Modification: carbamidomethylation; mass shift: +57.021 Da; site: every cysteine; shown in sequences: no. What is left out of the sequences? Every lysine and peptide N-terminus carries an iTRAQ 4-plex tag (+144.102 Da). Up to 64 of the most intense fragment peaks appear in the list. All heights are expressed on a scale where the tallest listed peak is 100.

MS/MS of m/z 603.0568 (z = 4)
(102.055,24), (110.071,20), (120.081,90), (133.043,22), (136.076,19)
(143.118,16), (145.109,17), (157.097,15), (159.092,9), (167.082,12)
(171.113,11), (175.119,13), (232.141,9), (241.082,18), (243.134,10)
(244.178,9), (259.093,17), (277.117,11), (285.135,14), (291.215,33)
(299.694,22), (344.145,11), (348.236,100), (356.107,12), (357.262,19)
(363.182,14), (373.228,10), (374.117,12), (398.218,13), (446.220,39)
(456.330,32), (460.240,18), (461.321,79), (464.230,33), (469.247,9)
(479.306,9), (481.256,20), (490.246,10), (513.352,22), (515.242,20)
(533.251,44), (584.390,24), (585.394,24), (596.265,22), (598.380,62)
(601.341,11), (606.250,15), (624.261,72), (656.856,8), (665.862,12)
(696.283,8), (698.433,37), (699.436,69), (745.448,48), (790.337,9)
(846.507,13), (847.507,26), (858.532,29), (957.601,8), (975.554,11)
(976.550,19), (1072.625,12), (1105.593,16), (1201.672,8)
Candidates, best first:
1. SMTCPSTGLEEDVLFHIGK [99%]
Monoisotopic mass: 2408.1960 Da; Precursor error: +0.9 ppm; Share of listed intensity explained: 65%; Cleavages seen: 14 of 18; Neutral mass: 2408.198 Da; Order taken from the database: P5-L9
Peak assignments: y1 +K 291.215, y2 +G 348.236, y3 +I 461.321, y4 +H 598.380, y4^2 299.694, y5 +F 745.448, y5^2 373.228, y6 +L 858.532, y7 +V 957.601, y7^2 479.306, y8 +D 1072.625, y9 +E 1201.672, y9^2 601.341, y10^2 +E 665.862, b1 +S 232.141, b2 +M 363.182, b3 +T 464.230, b4 +C 624.261, y10-18^2 656.856, b3-18 446.220, b4-18 606.250, b6-18 790.337, a4 596.265, int. GL-28 143.118, int. GL 171.113, int. EE-18 241.082, int. LE 243.134, int. EE 259.093, int. FH 285.135, int. EDV 344.145, int. EED-18 356.107, int. EED 374.117, int. LFH 398.218, imm. E 102.055, imm. H 110.071, imm. F 120.081, imm. C(cam) 133.043, whole tag 145.109

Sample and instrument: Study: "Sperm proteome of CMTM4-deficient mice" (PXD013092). The sample was sourced from Mus musculus. Enzyme used for proteolysis: trypsin. Recorded on Q Exactive.